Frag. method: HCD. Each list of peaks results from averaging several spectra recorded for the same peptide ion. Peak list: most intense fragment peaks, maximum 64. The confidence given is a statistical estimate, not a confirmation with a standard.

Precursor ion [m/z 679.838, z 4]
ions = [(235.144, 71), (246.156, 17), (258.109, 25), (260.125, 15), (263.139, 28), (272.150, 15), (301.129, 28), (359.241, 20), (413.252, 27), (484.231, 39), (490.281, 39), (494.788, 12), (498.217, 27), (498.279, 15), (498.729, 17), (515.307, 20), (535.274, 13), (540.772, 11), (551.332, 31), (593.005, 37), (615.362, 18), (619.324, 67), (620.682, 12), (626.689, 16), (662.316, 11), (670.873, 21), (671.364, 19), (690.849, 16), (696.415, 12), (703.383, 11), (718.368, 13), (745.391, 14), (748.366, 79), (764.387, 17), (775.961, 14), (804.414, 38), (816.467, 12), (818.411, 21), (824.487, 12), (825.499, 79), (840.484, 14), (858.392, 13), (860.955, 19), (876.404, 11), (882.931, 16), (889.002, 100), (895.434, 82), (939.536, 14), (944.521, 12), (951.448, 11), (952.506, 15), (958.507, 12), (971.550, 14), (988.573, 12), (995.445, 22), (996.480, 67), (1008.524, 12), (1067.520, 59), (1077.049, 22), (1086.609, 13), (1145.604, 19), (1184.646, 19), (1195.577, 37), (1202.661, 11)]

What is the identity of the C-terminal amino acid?
R (arginine).

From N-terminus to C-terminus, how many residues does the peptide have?
Residue count: 23.

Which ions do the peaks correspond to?
m/z 246.16: y2 +AR
m/z 359.24: y3 +I
m/z 490.28: y4 +M
m/z 619.32: y5 +E
m/z 748.37: y6 +E
m/z 895.43: y7 +F
m/z 996.48: y8 +T
m/z 1067.52: y9 +A
m/z 1195.58: y10 +Q
m/z 764.39: y20+++
m/z 263.14: b2 +VY
m/z 858.39: b7
m/z 995.45: b8 +H
m/z 235.14: a2
m/z 301.13: internal-YH

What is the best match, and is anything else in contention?
VYYHHTGHIGGIK[+58.0055]QATFEEMIAR
Confidence: 0.99

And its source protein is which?
Large ribosomal subunit protein uL13 (rplM, P0AA10), residues 73 to 95.

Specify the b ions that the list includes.
b2, b7 and b8.